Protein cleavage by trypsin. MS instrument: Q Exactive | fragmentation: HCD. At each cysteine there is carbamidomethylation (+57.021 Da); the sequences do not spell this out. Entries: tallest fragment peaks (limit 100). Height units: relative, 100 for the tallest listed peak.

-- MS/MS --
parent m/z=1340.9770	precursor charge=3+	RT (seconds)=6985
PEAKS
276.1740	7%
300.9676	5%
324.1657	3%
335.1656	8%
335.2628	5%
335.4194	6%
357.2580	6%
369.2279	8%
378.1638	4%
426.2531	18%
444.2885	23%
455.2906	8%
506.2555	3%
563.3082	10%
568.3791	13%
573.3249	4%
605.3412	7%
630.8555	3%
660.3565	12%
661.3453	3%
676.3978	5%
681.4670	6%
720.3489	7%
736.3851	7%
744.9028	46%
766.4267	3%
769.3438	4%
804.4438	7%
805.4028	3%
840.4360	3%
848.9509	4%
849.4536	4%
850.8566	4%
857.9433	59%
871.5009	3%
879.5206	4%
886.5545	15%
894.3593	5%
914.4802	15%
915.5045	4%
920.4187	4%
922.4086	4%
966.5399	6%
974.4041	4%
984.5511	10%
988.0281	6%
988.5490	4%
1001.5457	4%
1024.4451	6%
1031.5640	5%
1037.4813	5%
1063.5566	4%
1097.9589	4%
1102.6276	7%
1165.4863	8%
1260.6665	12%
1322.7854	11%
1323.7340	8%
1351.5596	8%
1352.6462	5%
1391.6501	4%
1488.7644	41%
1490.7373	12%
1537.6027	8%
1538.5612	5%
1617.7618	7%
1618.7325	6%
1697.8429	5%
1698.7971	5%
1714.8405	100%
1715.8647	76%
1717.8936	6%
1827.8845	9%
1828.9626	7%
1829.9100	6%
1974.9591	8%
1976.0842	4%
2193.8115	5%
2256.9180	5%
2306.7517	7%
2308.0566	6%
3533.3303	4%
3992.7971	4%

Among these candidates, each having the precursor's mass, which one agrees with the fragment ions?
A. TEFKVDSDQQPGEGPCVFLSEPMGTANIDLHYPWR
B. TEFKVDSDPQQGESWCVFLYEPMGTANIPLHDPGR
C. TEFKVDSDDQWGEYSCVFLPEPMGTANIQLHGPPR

Option: C; peptide: TEFKVDSDDQWGEYSCVFLPEPMGTANIQLHGPPR.

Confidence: near certain, 99%
Assigned peaks:
- y16, 1714.8405
- y16(2+), 857.9433
- y14(2+), 744.9028
- y14, 1488.7644
- y4, 426.2531
- y17(2+), 914.4802
- y12, 1260.6665
- y5, 563.3082
- y3, 369.2279
- b11, 1351.5596
- b10, 1165.4863
- b5, 605.3412
- b6, 720.3489
- y14-NH3(2+), 736.3851
- y10, 1102.6276
- y7, 804.4438
- y18(2+), 988.0281
- y6, 676.3978
- y9, 1031.5640
- y16-NH3, 1697.8429
- b15(2+), 894.3593
- b16(2+), 974.4041
- b8, 922.4086
- b14(2+), 850.8566
- b3, 378.1638
- b4, 506.2555
- y12(2+), 630.8555